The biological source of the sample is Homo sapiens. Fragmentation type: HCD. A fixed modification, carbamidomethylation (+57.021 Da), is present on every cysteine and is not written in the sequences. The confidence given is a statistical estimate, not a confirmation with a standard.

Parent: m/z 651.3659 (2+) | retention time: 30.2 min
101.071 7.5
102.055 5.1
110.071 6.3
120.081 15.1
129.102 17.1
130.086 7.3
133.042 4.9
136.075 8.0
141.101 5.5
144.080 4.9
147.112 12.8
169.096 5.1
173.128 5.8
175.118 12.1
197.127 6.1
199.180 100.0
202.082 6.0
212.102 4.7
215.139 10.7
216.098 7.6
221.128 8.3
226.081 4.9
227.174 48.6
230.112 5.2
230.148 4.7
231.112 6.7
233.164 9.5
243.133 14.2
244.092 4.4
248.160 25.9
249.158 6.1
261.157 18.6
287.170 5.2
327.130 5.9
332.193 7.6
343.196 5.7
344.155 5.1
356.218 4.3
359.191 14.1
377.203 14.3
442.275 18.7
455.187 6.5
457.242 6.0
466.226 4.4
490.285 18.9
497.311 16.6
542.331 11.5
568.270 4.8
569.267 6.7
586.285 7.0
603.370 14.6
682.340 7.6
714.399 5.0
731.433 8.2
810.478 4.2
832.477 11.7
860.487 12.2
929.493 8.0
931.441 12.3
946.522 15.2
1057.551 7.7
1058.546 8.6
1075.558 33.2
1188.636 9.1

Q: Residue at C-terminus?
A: Lysine, written K.

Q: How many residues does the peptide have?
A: 11 amino acid residues.

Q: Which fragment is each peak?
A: 147.112 -> y1, 248.160 -> y2, 377.203 -> y3, 490.285 -> y4, 603.370 -> y5, 731.433 -> y6, 832.477 -> y7, 946.522 -> y8, 1075.558 -> y9, 1188.636 -> y10, 227.174 -> b2, 356.218 -> b3, 129.102 -> y1-H2O, 130.086 -> y1-NH3, 230.148 -> y2-H2O, 359.191 -> y3-H2O, 714.399 -> y6-NH3, 929.493 -> y8-NH3, 1057.551 -> y9-H2O, 1058.546 -> y9-NH3, 682.340 -> b6-NH3, 199.180 -> a2, 212.102 -> TQ-H2O internal, 215.139 -> LE-CO internal, 216.098 -> NT internal, 226.081 -> EN-H2O internal, 230.112 -> TQ internal, 243.133 -> LE internal, 244.092 -> EN internal, 343.196 -> TQL internal, 344.155 -> NTQ internal, 457.242 -> NTQL internal, 101.071 -> immonium Q, 102.055 -> immonium E

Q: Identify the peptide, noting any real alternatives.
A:
1) ILENTQLLETK [99%]

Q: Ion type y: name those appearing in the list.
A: y1, y2, y3, y4, y5, y6, y7, y8, y9 and y10.

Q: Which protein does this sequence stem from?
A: C-Jun-amino-terminal kinase-interacting protein 4 (SPAG9, O60271), residues 414 to 424.

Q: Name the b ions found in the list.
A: b2 and b3.

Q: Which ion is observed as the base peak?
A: Ion: a2. m/z: 199.180. Corresponds to the first 2 residues (IL), charge 1+, minus CO.